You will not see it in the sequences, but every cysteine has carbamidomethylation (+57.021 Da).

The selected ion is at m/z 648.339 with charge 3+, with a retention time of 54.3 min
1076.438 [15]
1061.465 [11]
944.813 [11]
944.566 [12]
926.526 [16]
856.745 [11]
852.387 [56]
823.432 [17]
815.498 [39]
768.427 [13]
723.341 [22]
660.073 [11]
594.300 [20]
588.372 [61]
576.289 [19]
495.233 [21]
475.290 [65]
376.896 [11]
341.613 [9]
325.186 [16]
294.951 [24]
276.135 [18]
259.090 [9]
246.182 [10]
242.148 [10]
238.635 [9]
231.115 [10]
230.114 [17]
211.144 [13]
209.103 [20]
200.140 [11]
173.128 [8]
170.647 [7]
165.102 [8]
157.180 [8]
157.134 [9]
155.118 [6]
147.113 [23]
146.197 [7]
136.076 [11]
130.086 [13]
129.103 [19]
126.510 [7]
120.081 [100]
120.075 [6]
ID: AHSQAVEEFQNLLTQVK as its M+1 isotope
Probability: 0.90
Modified residues: none; Molecular formula: C85H136N24O28; Calculated monoisotopic mass: 1940.9956 Da; Share of listed intensity explained: 64%; Backbone bonds with an ion: 10 of 16; From protein: Inositol 1,4,5-trisphosphate receptor-interacting protein-like 1 (ITPRIPL1, Q6GPH6); Location: 528-544; Neutral mass: 1941.995 Da (M+1 peak); Order not fixed by the main ion series: A1-H2, S3-A5, F9-Q10, N11-L12, T14-Q15
Annotation: 147.11 is y1+, 246.18 is y2+, 475.29 is y4+, 588.37 is y5+, 815.50 is y7+, 209.10 is b2+, 495.23 is b5+, 594.30 is b6+, 723.34 is b7+, 852.39 is b8+, 129.10 is y1-H2O+, 130.09 is y1-NH3+, 926.53 is y8-NH3+, 576.29 is b6-H2O+, 230.11 is TQ internal, 276.14 is FQ internal, 120.08 is F immonium

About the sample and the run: Biological source: Homo sapiens. Proteins were cut into peptides with trypsin. Acquired with HCD fragmentation.